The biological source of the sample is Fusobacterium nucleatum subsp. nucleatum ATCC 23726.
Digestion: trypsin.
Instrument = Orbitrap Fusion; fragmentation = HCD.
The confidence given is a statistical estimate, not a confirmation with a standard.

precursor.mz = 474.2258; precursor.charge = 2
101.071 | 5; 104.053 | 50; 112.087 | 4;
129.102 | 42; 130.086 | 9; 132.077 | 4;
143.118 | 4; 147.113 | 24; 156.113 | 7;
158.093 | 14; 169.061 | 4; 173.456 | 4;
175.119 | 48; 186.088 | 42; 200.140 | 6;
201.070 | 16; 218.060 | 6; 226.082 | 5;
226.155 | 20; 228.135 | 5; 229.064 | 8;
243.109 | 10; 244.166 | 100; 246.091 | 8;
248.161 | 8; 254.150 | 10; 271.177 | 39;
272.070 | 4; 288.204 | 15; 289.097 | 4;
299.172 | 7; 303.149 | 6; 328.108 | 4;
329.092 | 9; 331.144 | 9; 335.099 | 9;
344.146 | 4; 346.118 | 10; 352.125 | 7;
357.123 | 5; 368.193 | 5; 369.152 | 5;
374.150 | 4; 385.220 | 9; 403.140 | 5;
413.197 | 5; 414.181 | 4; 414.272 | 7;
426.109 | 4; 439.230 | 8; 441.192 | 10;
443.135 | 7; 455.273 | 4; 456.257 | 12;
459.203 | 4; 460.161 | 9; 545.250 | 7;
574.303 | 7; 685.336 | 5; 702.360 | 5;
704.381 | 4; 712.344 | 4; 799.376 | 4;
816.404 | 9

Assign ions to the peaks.
147.113,y1
244.166,y2
414.272,y4
574.303,y5
702.360,y6
816.404,y7
246.091,b2
374.150,b3
129.102,y1-18
130.086,y1-17
226.155,y2-18
685.336,y6-17
799.376,y7-17
229.064,b2-17
357.123,b3-17
331.144,internal C[+57.0215]GI
346.118,internal QC[+57.0215]G
403.140,internal NQC[+57.0215]
459.203,internal QC[+57.0215]GI
460.161,internal NQC[+57.0215]G
101.071,Q immonium
104.053,M immonium

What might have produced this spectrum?
MNQC[+57.0215]GIPK
Estimated probability: 99%

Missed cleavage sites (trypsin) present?
None.

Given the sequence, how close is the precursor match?
The theoretical m/z is 474.2255, which gives an error of +0.6 ppm.

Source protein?
DNA-directed RNA polymerase subunit beta' (rpoC, Q8RHI7), residues 352 to 359.